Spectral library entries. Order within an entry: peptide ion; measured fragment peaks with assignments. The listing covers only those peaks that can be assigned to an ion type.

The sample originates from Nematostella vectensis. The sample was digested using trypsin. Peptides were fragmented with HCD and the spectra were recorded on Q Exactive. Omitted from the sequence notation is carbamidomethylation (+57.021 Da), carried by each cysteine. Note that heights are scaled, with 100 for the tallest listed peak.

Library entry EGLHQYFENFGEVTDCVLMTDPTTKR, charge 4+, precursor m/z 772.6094
226.082	9	internal EN-H2O
244.093	9	internal EN
266.125	8	internal HQ
277.119	10	internal FE
476.181	10	internal VTDC
547.260	19	b5-H2O+
559.748	9	b9++
565.274	12	b5+
602.362	100	y5+
661.335	15	y11++
710.325	26	b6-H2O+
717.391	18	y6+
718.849	14	y12++
728.334	21	b6+
769.370	41	y13++
818.438	38	y7+
818.904	37	y14++
857.390	18	b7-H2O+
875.401	24	b7+
883.423	18	y15++
911.936	63	y16++
949.477	43	y8+
985.472	12	y17++
1004.444	22	b8+
1062.561	46	y9+
1100.478	11	b9-H2O+
1101.472	14	b9-NH3+
1118.492	30	b9+
1161.624	12	y10+
Estimated confidence: 99%

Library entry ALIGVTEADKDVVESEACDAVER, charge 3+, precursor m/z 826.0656
175.119	31	y1+
185.129	49	b2+
199.071	12	internal ES-H2O
217.081	15	internal ES
229.118	11	internal VE
298.212	12	b3+
304.161	24	y2+
355.233	22	b4+
403.231	15	y3+
426.307	15	a5+
454.303	12	b5+
474.267	48	y4+
557.292	15	b11++
589.295	32	y5+
749.324	73	y6+
820.361	100	y7+
949.401	35	y8+
1011.952	24	y18++
1012.449	34	y18++ isotope
1036.435	76	y9+
1089.997	35	y20++
1090.496	52	y20++ isotope
1113.581	37	b11+
1146.540	11	y21++
1165.477	69	y10+
1212.648	46	b12+
1264.544	28	y11+
1311.723	13	b13+
1478.639	13	y13+
Estimated confidence: 99%

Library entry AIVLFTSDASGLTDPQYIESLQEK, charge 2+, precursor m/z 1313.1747
185.129	21	b2+
185.165	6	internal IV-CO
213.160	7	internal IV
226.118	6	internal PQ
258.145	7	y2-H2O+
284.197	55	b3+
360.228	7	internal VLF
369.284	8	a4+
386.203	9	y3-H2O+
387.187	13	y3-NH3+
397.282	24	b4+
404.215	14	y3+
517.299	9	y4+
544.351	11	b5+
604.332	30	y5+
631.309	7	internal PQYIE
645.396	11	b6+
733.372	37	y6+
829.442	6	b8-H2O+
846.458	22	y7+
900.481	8	b9-H2O+
918.500	12	b9+
1009.518	14	y8+
1175.628	6	b12+
1234.632	100	y10+
1349.659	22	y11+
1450.708	38	y12+
1563.801	8	y13+
1620.808	26	y14+
1707.850	24	y15+
1778.882	13	y16+
1893.915	6	y17+
1980.946	11	y18+
2081.998	9	y19+
Estimated confidence: 99%

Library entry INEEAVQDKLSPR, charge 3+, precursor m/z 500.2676
175.119	56	y1+
228.133	67	b2+
359.204	51	y3+
472.287	56	y4+
507.290	87	y9++
571.809	59	y10++
600.385	58	y5+
627.327	64	y11-H2O++
636.336	70	y11++
684.842	59	y12-NH3++
693.355	100	y12++
843.467	100	y7+
Estimated confidence: 99%